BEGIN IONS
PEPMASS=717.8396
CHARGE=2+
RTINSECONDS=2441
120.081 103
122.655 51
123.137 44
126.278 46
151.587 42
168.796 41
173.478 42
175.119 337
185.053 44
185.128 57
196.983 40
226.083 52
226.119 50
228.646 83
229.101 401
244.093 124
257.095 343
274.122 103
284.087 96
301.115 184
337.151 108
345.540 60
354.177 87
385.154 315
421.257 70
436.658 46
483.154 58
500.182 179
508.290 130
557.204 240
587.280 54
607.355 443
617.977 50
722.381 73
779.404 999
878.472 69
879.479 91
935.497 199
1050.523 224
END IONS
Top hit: C[Pyro-carbamidomethyl]LQDGVGDVSFVR (confidence 75%) or none of these (confidence 25%)
Identified fragments: 120.081 = F immonium, 175.119 = y1, 229.101 = a2, 244.093 = QD internal, 257.095 = b2, 301.115 = QDG internal, 385.154 = b3, 421.257 = y3, 483.154 = b4-NH3, 500.182 = b4, 508.290 = y4, 557.204 = b5, 607.355 = y5, 722.381 = y6, 779.404 = y7, 878.472 = y8, 935.497 = y9, 1050.523 = y10

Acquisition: Cleavage enzyme: trypsin. The peptides were measured on Q Exactive.